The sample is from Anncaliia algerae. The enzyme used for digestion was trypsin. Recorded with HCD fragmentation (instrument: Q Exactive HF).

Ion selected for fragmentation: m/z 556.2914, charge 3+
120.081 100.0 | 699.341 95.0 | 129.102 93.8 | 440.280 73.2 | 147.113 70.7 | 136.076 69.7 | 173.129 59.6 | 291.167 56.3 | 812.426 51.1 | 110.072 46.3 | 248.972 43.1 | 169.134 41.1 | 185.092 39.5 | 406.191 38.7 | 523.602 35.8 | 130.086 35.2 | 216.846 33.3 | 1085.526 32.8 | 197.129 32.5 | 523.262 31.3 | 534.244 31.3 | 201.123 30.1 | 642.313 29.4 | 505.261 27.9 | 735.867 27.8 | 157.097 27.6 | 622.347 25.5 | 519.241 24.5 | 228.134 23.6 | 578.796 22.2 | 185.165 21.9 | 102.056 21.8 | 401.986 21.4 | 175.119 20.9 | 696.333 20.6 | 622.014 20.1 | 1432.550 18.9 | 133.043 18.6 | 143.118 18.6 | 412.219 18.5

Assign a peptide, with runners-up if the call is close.
VPSLNAC[Carbamidomethyl]IIGHVDSGK [secure, 99%]

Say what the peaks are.
y1 (147.113), y3 (291.167), y4 (406.191), y5 (505.261), y6 (642.313), y7 (699.341), y8 (812.426), y10 (1085.526), y11(2+) (578.796), y14(2+) (735.867), b2 (197.129), y1-H2O (129.102), y1-NH3 (130.086), b12-H2O(2+) (622.347), a2 (169.134), internal PS-CO (157.097), internal SL-CO (173.129), internal PS (185.092), internal SL (201.123), internal LN (228.134), internal PSLN (412.219), imm(H) (110.072), imm(C(cam)) (133.043)